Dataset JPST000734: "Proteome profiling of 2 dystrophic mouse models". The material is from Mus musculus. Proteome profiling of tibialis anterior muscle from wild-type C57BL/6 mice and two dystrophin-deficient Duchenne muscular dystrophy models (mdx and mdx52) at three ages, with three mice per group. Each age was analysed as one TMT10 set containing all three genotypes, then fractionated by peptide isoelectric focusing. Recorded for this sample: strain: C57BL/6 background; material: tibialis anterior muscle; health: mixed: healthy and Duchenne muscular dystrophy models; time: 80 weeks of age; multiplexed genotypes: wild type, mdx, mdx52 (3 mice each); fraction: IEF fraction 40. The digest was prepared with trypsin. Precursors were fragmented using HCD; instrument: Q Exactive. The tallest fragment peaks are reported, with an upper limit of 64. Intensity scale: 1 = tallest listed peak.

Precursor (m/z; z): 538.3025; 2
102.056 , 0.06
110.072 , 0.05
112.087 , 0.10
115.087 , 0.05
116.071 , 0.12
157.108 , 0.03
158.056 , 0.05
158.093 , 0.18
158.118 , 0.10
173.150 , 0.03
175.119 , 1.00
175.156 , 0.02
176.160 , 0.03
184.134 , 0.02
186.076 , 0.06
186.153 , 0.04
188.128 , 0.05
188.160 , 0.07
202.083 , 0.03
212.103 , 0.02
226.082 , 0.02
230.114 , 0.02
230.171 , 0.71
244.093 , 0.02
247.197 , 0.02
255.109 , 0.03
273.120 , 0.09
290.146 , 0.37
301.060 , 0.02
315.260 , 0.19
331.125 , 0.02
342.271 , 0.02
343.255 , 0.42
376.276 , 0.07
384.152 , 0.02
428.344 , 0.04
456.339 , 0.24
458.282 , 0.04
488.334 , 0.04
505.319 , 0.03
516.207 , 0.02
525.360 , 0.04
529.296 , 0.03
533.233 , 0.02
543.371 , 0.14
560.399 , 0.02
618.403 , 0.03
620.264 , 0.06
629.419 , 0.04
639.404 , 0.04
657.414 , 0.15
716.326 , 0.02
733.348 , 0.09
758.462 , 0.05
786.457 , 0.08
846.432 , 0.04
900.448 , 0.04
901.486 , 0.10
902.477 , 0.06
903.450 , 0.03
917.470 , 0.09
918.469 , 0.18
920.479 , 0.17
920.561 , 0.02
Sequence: (+229.16)-LLSNEDR
Confidence: weak, 50%
Other candidates: (+229.16)-ILSNEDR, weak, 50%
Peak identities, taking the likeliest candidate: y1 +R 175.12; y2 +D 290.15; y4 +NE 533.23; y5 +S 620.26; y6 +L 733.35; b1 +(+229.16)-L 343.26; b2 +L 456.34; b3 +S 543.37; b4 +N 657.41; b5 +E 786.46; b6 +D 901.49; y1-18 157.11; y1-17 158.09; y2-17 273.12; y4-17 516.21; y6-17 716.33; b3-18 525.36; b4-18 639.40; a1 315.26; a2 428.34; a4 629.42; a5 758.46; precursor-18^2 529.30; internal SN 202.08; internal NE-18 226.08; internal NE 244.09; internal SNE 331.13; E immonium 102.06; R-17 immonium 112.09; whole tag 230.17